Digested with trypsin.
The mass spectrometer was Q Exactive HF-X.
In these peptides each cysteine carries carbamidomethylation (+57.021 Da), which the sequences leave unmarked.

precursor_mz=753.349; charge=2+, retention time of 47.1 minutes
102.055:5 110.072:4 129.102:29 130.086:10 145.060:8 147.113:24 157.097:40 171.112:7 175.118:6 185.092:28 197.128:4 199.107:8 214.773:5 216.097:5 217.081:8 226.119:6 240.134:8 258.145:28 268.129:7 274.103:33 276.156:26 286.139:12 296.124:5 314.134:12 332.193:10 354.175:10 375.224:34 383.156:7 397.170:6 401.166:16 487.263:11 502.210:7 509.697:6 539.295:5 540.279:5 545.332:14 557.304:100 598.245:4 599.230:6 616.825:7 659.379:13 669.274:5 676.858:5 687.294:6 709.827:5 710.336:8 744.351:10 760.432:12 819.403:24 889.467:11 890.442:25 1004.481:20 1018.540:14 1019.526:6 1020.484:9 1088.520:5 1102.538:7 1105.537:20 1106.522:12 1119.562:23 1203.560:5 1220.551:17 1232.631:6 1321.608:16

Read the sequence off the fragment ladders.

Since the precursor at m/z 753.349 has charge 2+, its neutral mass is 1504.683 Da.

y series | from C-terminus | start H2O + H+ (19.018):
y1 147.113: +128.095 = K
y2 276.156: +129.043 = E
y3 375.224: +99.068 = V
y5 545.332: +170.108 = a gap, perhaps A + V, or G + L/I
y6 659.379: +114.047 = N
y7 819.403: +160.024 = C(+57.02)
y8 890.442: +71.039 = A
y9 1004.481: +114.039 = N
y10 1105.537: +101.056 = T
y11 1220.551: +115.014 = D
y12 1321.608: +101.057 = T
Gap between the last y ion and the whole peptide (MH+): 184.08 = a gap, perhaps P + S

From the N-terminus, the b series, with one proton (1.007) as its origin:
b2 185.092: +184.085 = a gap, perhaps P + S
b3 286.139: +101.047 = T
b4 401.166: +115.027 = D
b5 502.210: +101.044 = T
b7 687.294: +185.084 = a gap, perhaps A + N, or G + Q

That gives [gap 184.085]TDTNACN[gap 170.108]VEK; these steps do not settle the rest.

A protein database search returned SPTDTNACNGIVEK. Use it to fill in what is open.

SP weighs 184.085, for the gap of 184.085.
GI weighs 170.106, for the gap of 170.108.
Whole peptide: calculated 1504.683 Da, measured 1504.683.

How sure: confident, 99%
Peaks accounted for:
ion	m/z
Imm-E	102.055
y1-H2O	129.102
y1-NH3	130.086
y1	147.113
a2	157.097
GI internal	171.112
b2	185.092
PT internal	199.107
TN internal	216.097
TD internal	217.081
a3	258.145
b3-H2O	268.129
y2	276.156
b3	286.139
PTD-H2O internal	296.124
PTD internal	314.134
y3	375.224
b4-H2O	383.156
b4	401.166
b5	502.210
y5	545.332
b6-H2O	598.245
b6-NH3	599.230
y6	659.379
b7	687.294
y13++	709.827
precursor-H2O++	744.351
y7	819.403
y8	890.442
y9	1004.481
y10	1105.537
y11	1220.551
y12	1321.608